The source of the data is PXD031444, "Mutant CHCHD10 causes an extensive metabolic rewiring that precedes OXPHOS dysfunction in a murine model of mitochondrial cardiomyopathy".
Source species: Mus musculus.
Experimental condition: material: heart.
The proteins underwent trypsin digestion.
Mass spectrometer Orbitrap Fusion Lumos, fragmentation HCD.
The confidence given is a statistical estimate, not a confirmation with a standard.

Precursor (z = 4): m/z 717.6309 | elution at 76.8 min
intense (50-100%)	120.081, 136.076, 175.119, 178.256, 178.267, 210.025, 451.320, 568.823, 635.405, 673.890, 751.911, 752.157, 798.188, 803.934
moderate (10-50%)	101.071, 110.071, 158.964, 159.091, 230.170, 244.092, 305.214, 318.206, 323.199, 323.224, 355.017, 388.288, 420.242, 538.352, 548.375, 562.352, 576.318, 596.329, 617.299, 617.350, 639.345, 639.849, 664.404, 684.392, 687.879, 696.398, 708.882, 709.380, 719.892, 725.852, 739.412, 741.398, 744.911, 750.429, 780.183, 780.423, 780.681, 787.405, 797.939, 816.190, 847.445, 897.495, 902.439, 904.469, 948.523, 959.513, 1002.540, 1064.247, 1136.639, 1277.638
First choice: [+304.2071]-YREVNGLPIMESNYFDPSK[+304.2071]
ID confidence: near certain
Precursor error: +4.3 ppm
Bonds covered: 12 of 18
Protein: NADH dehydrogenase [ubiquinone] 1 beta subcomplex subunit 11, mitochondrial (Ndufb11, O09111)
Residues: 126-144
Peaks accounted for: 451.32 -> y_1 | 635.41 -> y_3 | 120.08 -> immonium F | 673.89 -> b_9++ | 803.93 -> b_11++ | 568.82 -> b_7++ | 136.08 -> immonium Y | 904.47 -> b_13++ | 318.21 -> y_3++ | 538.35 -> y_2 | 305.21 -> intact tag | 948.52 -> b_5-H2O | 750.43 -> y_4 | 1136.64 -> b_7 | 847.45 -> b_12++ | 739.41 -> b_10++ | 617.35 -> b_8++ | 897.50 -> y_5